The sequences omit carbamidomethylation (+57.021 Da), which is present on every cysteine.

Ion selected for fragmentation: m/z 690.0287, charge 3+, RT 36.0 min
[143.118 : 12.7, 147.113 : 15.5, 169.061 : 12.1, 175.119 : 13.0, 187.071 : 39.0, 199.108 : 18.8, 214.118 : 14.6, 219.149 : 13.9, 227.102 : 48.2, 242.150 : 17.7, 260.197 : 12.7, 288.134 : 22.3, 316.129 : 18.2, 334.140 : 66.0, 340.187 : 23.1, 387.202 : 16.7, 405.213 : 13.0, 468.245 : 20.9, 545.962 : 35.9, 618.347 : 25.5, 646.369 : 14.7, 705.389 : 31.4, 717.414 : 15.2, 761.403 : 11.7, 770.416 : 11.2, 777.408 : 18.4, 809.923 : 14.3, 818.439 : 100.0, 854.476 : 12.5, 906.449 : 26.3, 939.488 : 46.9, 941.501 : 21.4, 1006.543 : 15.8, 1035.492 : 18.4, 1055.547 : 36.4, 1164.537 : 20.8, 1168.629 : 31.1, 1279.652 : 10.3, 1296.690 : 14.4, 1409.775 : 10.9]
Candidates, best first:
1. EGFVPELQLNSHVTEQLK - 0.99
Modifications: none | Theoretical neutral mass: 2067.0637 Da | Error: +0.3 ppm | Residues the ladder does not order: E1-G2, P5-E6, T14-Q16
Fragment matches:
[143.118 : 12.7 (unknown), 147.113 : 15.5 (y1), 169.061 : 12.1 (b2-H2O), 175.119 : 13.0 (unknown), 187.071 : 39.0 (b2), 199.108 : 18.8 (PE-CO internal), 214.118 : 14.6 (unknown), 219.149 : 13.9 (unknown), 227.102 : 48.2 (PE internal), 242.150 : 17.7 (LQ internal), 260.197 : 12.7 (y2), 288.134 : 22.3 (unknown), 316.129 : 18.2 (b3-H2O), 334.140 : 66.0 (b3), 340.187 : 23.1 (PEL internal), 387.202 : 16.7 (unknown), 405.213 : 13.0 (unknown), 468.245 : 20.9 (PELQ internal), 545.962 : 35.9 (unknown), 618.347 : 25.5 (y5), 646.369 : 14.7 (unknown), 705.389 : 31.4 (y12++), 717.414 : 15.2 (y6), 761.403 : 11.7 (y13-NH3++), 770.416 : 11.2 (unknown), 777.408 : 18.4 (unknown), 809.923 : 14.3 (y14-NH3++), 818.439 : 100.0 (y14++), 854.476 : 12.5 (y7), 906.449 : 26.3 (unknown), 939.488 : 46.9 (unknown), 941.501 : 21.4 (y8), 1006.543 : 15.8 (unknown), 1035.492 : 18.4 (unknown), 1055.547 : 36.4 (y9), 1164.537 : 20.8 (unknown), 1168.629 : 31.1 (y10), 1279.652 : 10.3 (unknown), 1296.690 : 14.4 (y11), 1409.775 : 10.9 (y12)]

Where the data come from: Sample species: Pocillopora acuta. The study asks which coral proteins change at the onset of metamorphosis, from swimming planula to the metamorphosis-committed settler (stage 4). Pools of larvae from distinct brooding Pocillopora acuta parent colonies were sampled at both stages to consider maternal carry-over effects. Sample details: material: whole larvae (pool of 10); time: stage 4 settler. The protease here was trypsin. The measurements used Q Exactive HF as the mass spectrometer and HCD for fragmentation.